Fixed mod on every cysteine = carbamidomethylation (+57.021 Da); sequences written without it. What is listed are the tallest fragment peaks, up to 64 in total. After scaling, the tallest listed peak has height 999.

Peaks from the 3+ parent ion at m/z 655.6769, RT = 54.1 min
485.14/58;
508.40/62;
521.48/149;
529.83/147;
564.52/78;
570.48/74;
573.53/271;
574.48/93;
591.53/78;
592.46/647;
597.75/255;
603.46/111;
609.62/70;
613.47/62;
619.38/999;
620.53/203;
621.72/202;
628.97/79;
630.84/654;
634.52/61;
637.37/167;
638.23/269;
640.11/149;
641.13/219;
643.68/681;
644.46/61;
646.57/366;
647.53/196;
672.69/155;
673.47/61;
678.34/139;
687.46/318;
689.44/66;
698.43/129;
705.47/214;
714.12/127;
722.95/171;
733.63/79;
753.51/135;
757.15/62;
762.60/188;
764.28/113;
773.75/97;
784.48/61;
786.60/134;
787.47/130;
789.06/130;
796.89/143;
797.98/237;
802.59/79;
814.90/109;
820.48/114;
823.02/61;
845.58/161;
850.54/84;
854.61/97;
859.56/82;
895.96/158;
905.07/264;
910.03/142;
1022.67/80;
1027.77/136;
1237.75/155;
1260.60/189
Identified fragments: y5 (521.48); y6 (592.46); y7 (705.47); y8 (820.48); y10 (1022.67); y12 (1237.75); y12++ (619.38); y14++ (698.43); y15++ (762.60); y16++ (797.98); y17++ (854.61); y18++ (905.07); b6 (570.48); b11++ (529.83); b12++ (573.53); b13 (1260.60); b13++ (630.84); b14++ (687.46); b15++ (722.95); b16++ (773.75); b18++ (859.56); b19++ (910.03); y8-H2O (802.59); y14-H2O++ (689.44); b15-H2O++ (714.12); b18-H2O++ (850.54); a7 (613.47)
Suggested sequence: GVTLAQASSKDSDIATTATK
Probability: 0.99
Modified residues: none
Error: +1.4 ppm
Bond coverage: 15 of 19
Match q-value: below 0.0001
Stretches of unproven order: G1-V2, A7-S8, S9-K10, T17-A18

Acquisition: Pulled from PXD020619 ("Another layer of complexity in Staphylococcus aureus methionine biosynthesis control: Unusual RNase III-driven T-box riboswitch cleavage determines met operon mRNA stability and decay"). The sample derives from Staphylococcus aureus subsp. aureus str. Newman. Digestion: trypsin. The fragmentation method was CID. The fragment scans are low resolution (about ±0.5 m/z).